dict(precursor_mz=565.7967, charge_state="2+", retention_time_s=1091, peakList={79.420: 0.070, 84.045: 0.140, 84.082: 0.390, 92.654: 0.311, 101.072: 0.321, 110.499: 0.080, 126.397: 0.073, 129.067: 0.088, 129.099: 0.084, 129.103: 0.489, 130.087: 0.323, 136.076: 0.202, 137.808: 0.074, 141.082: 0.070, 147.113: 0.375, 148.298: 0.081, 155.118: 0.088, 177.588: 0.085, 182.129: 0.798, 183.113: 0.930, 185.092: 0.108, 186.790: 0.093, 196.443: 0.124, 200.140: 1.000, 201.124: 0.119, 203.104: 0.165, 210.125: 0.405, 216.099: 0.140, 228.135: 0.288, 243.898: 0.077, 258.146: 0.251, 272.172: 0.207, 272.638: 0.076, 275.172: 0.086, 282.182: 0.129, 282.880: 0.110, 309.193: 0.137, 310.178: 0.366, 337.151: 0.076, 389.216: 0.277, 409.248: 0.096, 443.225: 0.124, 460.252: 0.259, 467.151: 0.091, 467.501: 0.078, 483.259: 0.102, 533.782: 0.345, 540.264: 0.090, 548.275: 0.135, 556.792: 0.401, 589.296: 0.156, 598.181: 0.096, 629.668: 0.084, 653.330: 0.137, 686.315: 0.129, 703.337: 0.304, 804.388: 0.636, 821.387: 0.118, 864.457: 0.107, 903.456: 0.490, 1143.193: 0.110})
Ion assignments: [(147.113, "y1"), (275.172, "y2"), (389.216, "y3"), (460.252, "y4"), (589.296, "y5"), (703.337, "y6"), (804.388, "y7"), (903.456, "y8"), (228.135, "b2"), (129.103, "y1-H2O"), (130.087, "y1-NH3"), (258.146, "y2-NH3"), (443.225, "y4-NH3"), (686.315, "y6-NH3"), (210.125, "b2-H2O"), (309.193, "b3-H2O"), (310.178, "b3-NH3"), (653.330, "b6-H2O"), (101.072, "a1"), (200.140, "a2"), (556.792, "precursor-H2O^2"), (183.113, "int VT-H2O"), (201.124, "int VT"), (216.099, "int TN"), (84.045, "immonium E-H2O"), (84.082, "immonium K-NH3")]
Candidate: QVVTNEANQK
How sure: probable
Competing matches: nothing close
Theoretical neutral mass: 1129.5728 Da
Mass error: +5.4 ppm
Bond coverage: 8 of 9
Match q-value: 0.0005
Protein: Scinderin like a (scinla, A0A671V506)
Position in protein: 123-132
Neutral mass: 1129.579 Da

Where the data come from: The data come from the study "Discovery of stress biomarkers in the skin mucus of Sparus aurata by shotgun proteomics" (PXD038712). Sample origin: Sparus aurata. Conditions of this sample: material: skin mucus; treatment: hypoxia. Protein cleavage by trypsin. The data come from Q Exactive.